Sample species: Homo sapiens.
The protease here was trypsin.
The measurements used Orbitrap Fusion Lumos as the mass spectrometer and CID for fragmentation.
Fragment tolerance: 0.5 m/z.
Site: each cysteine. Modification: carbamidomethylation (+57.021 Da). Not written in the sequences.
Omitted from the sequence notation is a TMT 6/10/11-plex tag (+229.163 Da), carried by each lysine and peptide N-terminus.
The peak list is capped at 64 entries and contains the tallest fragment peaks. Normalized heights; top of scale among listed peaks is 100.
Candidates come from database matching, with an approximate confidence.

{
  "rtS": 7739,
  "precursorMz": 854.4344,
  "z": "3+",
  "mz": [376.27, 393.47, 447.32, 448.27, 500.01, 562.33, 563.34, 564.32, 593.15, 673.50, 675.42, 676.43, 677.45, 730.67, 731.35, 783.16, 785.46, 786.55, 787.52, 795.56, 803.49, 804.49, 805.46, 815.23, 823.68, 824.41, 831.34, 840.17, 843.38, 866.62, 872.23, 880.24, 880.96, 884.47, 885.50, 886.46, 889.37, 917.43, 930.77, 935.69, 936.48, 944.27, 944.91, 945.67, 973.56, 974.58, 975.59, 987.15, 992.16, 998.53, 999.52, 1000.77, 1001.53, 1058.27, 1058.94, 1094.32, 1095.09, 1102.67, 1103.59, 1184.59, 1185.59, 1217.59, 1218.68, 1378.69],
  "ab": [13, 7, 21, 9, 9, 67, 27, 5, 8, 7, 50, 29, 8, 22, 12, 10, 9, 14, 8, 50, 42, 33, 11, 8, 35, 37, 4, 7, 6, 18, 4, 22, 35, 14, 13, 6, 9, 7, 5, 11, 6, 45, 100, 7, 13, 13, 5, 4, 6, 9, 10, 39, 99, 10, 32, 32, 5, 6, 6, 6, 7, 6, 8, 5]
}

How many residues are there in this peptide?
Peptide length = 18 residues.

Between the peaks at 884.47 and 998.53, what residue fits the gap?
Gap: 114.06 | Match: asparagine (N) | Residue mass: 114.04

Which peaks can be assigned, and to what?
y1 at 376.27, y2 at 447.32, y3 at 562.33, y4 at 675.42, y5 at 803.49, y7 at 973.56, y8 at 1102.67, y9 at 1217.59, y13++ at 889.37, b6 at 884.47, b7 at 998.53, b7++ at 500.01, b8 at 1184.59, b10++ at 730.67, b12++ at 823.68, b14++ at 944.27, b15++ at 1000.77, b16++ at 1058.27, b5 or y5-H2O at 785.46, b13++ or y13-H2O++ at 880.24, y2 isotope at 448.27, y3 isotope at 563.34, y4 isotope at 676.43

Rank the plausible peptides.
1) HFAEAVNWCDEGLQIDAK (high, 99%)

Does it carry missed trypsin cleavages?
None present.

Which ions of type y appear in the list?
y1, y2, y3, y4, y5, y7, y8, y9 and y13.

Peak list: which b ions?
b6, b7, b8, b10, b12, b14, b15 and b16.

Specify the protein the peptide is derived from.
Tetratricopeptide repeat protein 4 (TTC4, O95801), residues 166 to 183.